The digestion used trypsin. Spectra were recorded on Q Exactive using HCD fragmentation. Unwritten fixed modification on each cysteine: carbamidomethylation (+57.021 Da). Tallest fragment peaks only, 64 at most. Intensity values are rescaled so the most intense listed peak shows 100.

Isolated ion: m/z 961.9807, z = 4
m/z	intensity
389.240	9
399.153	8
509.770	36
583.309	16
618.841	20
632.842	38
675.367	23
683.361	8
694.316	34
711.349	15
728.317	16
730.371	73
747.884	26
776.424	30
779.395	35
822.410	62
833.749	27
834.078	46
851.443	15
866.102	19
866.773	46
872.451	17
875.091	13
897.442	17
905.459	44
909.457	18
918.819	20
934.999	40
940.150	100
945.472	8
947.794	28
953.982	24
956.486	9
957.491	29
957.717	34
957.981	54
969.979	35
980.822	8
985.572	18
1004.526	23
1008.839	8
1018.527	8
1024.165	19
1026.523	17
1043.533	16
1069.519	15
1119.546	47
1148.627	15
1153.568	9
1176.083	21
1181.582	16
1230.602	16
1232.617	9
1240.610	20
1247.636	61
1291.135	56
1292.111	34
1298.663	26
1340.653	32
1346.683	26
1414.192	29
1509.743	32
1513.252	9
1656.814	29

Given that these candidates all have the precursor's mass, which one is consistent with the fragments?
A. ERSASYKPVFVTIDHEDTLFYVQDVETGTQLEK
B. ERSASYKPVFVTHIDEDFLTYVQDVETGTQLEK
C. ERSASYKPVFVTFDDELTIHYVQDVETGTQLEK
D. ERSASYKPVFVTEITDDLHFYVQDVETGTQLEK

The answer is D.

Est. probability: 99%
Interpreted peaks: 389.24 = y3, 675.37 = y6, 776.42 = y7, 905.46 = y8, 1004.53 = y9, 1119.55 = y10, 1247.64 = y11, 1346.68 = y12, 1509.74 = y13, 1656.81 = y14, 897.44 = y15(2+), 953.98 = y16(2+), 1176.08 = y20(2+), 1240.61 = y21(2+), 1291.14 = y22(2+), 1340.65 = y23(2+), 1414.19 = y24(2+), 694.32 = b6, 822.41 = b7, 1018.53 = b9, 509.77 = b9(2+), 583.31 = b10(2+), 632.84 = b11(2+), 683.36 = b12(2+), 747.88 = b13(2+), 969.98 = b17(2+), 1026.52 = b18(2+), 730.37 = b19(3+), 779.40 = b20(3+), 833.75 = b21(3+), 866.77 = b22(3+), 909.46 = b23(3+), 947.79 = b24(3+), 980.82 = b25(3+), 1230.60 = y11-17, 945.47 = y16-17(2+), 957.49 = precursor-18(4+), 957.72 = precursor-17(4+), 834.08 = b21(3+) 13C